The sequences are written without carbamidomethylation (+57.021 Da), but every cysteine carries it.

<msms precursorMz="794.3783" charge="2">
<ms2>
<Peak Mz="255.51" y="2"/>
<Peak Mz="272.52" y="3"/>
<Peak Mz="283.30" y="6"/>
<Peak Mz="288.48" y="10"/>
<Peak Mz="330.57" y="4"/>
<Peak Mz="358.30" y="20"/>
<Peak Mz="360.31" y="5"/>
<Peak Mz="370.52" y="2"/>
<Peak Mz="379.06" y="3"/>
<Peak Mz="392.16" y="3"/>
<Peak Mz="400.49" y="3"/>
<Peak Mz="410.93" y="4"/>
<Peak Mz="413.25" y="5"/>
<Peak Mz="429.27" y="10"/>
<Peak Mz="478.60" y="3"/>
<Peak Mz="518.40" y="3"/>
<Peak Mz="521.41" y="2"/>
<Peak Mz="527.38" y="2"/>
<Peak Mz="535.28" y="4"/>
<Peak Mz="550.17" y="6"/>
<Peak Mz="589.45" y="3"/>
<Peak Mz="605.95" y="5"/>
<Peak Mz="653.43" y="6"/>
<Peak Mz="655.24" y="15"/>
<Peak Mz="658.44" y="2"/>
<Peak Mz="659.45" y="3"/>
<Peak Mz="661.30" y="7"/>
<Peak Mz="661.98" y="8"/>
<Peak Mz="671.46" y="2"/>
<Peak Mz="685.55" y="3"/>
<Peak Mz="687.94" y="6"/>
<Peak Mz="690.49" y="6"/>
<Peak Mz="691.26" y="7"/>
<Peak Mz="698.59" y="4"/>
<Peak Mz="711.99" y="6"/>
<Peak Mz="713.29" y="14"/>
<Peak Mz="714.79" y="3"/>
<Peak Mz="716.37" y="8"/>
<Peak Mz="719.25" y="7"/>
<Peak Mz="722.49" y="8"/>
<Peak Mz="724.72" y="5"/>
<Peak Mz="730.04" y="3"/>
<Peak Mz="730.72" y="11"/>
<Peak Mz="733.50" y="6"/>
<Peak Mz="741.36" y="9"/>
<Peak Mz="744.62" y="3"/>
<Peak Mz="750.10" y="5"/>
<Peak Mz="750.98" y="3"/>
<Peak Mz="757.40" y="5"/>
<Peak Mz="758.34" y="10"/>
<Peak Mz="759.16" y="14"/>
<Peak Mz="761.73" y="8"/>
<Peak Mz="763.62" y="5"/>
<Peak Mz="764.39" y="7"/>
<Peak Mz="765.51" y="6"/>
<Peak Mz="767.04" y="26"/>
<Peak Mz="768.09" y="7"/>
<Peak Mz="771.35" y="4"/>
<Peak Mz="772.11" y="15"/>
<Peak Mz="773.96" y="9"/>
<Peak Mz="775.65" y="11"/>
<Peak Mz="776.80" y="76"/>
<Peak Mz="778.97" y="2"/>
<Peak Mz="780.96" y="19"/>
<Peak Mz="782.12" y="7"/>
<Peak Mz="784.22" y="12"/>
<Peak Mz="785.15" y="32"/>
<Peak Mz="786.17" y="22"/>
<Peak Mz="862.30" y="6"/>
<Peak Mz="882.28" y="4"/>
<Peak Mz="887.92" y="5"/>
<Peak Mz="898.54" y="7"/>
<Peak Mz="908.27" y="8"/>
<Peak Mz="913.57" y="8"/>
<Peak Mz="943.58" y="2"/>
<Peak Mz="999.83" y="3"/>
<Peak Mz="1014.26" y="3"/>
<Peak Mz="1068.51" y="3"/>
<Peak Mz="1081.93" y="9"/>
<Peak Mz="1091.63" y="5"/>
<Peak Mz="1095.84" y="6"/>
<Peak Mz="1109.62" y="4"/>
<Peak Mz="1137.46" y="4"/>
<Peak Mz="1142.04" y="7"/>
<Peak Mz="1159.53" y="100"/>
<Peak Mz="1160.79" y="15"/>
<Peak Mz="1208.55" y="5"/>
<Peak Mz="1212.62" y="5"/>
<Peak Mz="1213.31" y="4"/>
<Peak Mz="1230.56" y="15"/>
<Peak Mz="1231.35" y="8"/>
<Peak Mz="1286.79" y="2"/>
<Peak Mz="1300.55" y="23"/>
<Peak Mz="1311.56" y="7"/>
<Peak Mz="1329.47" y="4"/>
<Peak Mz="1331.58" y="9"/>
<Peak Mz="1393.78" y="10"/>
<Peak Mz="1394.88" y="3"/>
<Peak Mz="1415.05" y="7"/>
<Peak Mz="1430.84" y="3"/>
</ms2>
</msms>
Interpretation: GHYAPAETATADDLR
Probability: 0.99
Calculated mass: 1586.7325 Da; Explained intensity: 28%; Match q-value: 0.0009; Protein: Protein YOP1 (M408DRAFT_189793, A0A0C2X443); Residues whose order the peaks leave open: G1-H2, P5-A9, L14-R15
Peak labels:
- y2, 288.48
- y4, 518.40
- y5, 589.45
- y6, 690.49
- y11, 1159.53
- y12, 1230.56
- y13, 1393.78
- b3, 358.30
- b4, 429.27
- b9, 898.54
- b13, 1300.55
- y12-18, 1212.62
- p-18(2+), 785.15
- y13 M+1, 1394.88

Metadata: Organism of origin: Serendipita vermifera MAFF 305830. Conditions of this sample: method: 2D LC-MS/MS, LTQ Orbitrap. Digested with trypsin. Fragment masses are of low resolution, good to about 0.5 m/z.